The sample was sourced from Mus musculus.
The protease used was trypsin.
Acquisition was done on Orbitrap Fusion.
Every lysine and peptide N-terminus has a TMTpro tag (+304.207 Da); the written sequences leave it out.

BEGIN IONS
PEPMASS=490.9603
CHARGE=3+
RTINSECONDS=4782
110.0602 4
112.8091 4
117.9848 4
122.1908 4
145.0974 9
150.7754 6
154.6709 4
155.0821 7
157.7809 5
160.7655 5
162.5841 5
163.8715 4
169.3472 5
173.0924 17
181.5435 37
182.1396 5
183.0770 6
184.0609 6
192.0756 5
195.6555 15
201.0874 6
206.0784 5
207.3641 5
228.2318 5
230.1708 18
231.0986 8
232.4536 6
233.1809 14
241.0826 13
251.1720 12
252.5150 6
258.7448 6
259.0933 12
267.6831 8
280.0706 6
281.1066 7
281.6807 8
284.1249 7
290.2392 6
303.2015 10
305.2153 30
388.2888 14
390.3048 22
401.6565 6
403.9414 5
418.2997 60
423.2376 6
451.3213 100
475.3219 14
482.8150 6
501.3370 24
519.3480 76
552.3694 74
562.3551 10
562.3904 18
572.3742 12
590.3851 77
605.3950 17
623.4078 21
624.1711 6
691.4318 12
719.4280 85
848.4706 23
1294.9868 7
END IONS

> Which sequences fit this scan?
ITAEEATK
ID confidence: almost certain

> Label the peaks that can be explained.
451.3213 = y1 | 552.3694 = y2 | 623.4078 = y3 | 418.2997 = b1 | 519.3480 = b2 | 590.3851 = b3 | 719.4280 = b4 | 848.4706 = b5 | 267.6831 = y2-H2O 2+ | 605.3950 = y3-H2O | 303.2015 = y3-H2O 2+ | 501.3370 = b2-H2O | 572.3742 = b3-H2O | 390.3048 = a1 | 562.3904 = a3 | 691.4318 = a4 | 145.0974 = int(TA-CO) | 155.0821 = int(TA-H2O) | 173.0924 = int(TA) | 183.0770 = int(AE-H2O) | 201.0874 = int(AE) | 231.0986 = int(EE-CO) | 241.0826 = int(EE-H2O) | 259.0933 = int(EE) | 305.2153 = whole tag

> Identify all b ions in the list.
b1, b2, b3, b4 and b5.

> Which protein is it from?
X-ray repair cross-complementing protein 5 (Xrcc5, P27641), residues 697 to 704; number of other genes with the same peptide: 1.

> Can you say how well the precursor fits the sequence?
The calculated m/z is 490.9602, so the error is +0.3 ppm.